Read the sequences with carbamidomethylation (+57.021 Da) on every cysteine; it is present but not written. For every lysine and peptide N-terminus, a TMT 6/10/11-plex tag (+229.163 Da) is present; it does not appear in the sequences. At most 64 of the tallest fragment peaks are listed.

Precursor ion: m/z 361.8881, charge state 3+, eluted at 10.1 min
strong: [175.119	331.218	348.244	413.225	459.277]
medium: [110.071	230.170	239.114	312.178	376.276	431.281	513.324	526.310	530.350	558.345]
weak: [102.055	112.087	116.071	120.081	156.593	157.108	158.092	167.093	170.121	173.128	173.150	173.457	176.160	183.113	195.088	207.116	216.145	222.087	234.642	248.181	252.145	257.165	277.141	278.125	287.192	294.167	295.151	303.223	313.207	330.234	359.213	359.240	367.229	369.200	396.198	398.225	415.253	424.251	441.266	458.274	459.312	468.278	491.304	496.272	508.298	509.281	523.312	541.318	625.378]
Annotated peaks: 175.119 is y1 +R | 312.178 is y2 +H | 156.593 is y2++ | 413.225 is y3 +T | 207.116 is y3++ | 526.310 is y4 +I | 625.378 is y5 +V | 331.218 is b1 +T | 459.277 is b2 +Q | 558.345 is b3 +V | 157.108 is y1-H2O | 158.092 is y1-NH3 | 294.167 is y2-H2O | 295.151 is y2-NH3 | 396.198 is y3-NH3 | 508.298 is y4-H2O | 509.281 is y4-NH3 | 441.266 is b2-H2O | 541.318 is b3-NH3 | 303.223 is a1 | 431.281 is a2 | 530.350 is a3 | 239.114 is int TH | 110.071 is imm(H) | 112.087 is imm(R-NH3) | 230.170 is tag ion
Ranked matches:
#1 TQVITHR - 0.99
Bond coverage: 6 of 6
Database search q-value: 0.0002
Protein: Leucine-rich repeat transmembrane protein CCDC168 (CCDC168, Q8NDH2)
Stretches of unproven order: none

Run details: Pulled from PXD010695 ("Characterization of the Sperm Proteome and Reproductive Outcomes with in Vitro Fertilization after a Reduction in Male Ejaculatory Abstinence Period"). Derived from Homo sapiens. The sample: material: sperm from semen; clinical group: normal. Digestion of the proteins employed trypsin. Fragmentation: HCD; instrument: Orbitrap Fusion.